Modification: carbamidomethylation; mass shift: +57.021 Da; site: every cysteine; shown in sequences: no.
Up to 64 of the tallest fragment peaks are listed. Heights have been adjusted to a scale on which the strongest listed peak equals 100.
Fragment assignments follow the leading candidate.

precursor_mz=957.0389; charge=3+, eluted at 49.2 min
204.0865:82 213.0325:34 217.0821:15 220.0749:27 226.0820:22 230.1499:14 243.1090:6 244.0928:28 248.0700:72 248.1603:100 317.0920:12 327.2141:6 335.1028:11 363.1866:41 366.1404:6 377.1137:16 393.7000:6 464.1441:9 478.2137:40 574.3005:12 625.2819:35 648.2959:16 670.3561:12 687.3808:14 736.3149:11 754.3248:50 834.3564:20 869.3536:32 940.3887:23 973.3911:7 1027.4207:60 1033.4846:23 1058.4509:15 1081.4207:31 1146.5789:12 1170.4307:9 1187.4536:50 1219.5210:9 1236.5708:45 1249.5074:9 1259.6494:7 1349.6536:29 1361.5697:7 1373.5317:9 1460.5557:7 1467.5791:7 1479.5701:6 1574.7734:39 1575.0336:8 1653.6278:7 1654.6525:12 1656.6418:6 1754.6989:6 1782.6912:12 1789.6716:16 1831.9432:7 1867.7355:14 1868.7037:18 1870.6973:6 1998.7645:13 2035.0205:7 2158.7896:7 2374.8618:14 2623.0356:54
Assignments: y2 248.1603; y3 363.1866; y4 478.2137; y5 625.2819; y6 754.3248; y7 869.3536; y8 940.3887; y9 1027.4207; y10 1187.4536; y11 1373.5317; y12 1460.5557; b2 248.0700; b3 335.1028; b4 464.1441; b9 1081.4207; b11 1249.5074; y2-H2O 230.1499; y6-H2O 736.3149; y10-NH3 1170.4307; b3-H2O 317.0920; b20-NH3 2374.8618; a2 220.0749; int. SE 217.0821; int. GIR 327.2141; int. CSE 377.1137
Best candidate: SCSECMGIRPACSWCSADEFDDTK 99%
Mods: only the fixed ones
Formula: C114H173N33O44S5
Calculated monoisotopic mass: 2868.0918 Da
Error: +1.1 ppm
Matched intensity: 52%
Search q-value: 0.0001
Source protein: Integrin beta (beta-Int1, E7BBC0)
Protein positions: 36-59
Protein's organism: Schistosoma mansoni

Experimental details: The biological material was derived from Schistosoma mansoni. Experimental condition: material: esophageal fragment; time: adult, 45 days after mouse infection. Cleavage enzyme: trypsin.